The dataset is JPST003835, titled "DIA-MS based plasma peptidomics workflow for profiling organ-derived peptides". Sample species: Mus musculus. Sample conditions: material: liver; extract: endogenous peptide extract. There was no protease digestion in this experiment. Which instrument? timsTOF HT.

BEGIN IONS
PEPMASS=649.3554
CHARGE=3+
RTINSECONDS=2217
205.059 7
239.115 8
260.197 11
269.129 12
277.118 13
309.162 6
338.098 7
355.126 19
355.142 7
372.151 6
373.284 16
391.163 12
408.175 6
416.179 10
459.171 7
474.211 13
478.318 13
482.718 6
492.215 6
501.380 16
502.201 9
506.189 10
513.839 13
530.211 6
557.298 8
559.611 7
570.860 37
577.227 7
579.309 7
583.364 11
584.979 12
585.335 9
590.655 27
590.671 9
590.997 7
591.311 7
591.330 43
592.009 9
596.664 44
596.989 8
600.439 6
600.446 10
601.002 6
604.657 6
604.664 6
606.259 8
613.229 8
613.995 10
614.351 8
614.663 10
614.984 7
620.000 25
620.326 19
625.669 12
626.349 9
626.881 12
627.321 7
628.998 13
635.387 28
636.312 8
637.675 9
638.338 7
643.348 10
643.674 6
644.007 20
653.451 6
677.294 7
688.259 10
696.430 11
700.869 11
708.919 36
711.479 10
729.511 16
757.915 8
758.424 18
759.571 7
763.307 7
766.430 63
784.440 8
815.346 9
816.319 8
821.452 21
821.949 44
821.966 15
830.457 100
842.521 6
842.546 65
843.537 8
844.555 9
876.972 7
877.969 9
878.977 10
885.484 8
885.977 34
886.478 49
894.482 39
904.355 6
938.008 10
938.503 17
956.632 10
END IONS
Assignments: {"260.197": "y2+", "269.129": "b3-H2O+", "277.118": "internal-FE", "372.151": "internal-QQD", "373.284": "y3+", "391.163": "internal-QDF", "478.318": "y8++", "501.380": "y4+", "506.189": "internal-DFEN", "513.839": "y9++", "530.211": "b5+", "570.860": "y10++", "596.664": "y15+++", "600.446": "y5+", "625.669": "y16+++", "635.387": "y11++", "643.348": "precursor-H2O+++", "643.674": "precursor-NH3+++", "677.294": "b6+", "708.919": "y12++", "711.479": "y6-NH3+", "757.915": "y13-NH3++", "766.430": "y13++", "821.452": "y14-H2O++", "821.949": "y14-NH3++", "830.457": "y14++", "842.546": "y7+", "885.484": "y15-H2O++", "885.977": "y15-NH3++", "886.478": "y15-NH3++ M+1", "894.482": "y15++", "938.008": "y16++", "938.503": "y16++ M+1"}
Leading candidate: ASQQDFENALNQVKLLK (prob. 99%)
Intensity explained: 54%
Bonds covered: 14 of 16
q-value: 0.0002
From protein: Enoyl-CoA delta isomerase 2 (Eci2, Q9WUR2)
Position in protein: 36-52
Organism: Mus musculus
Residues the ladder does not order: N11-Q12, L16-K17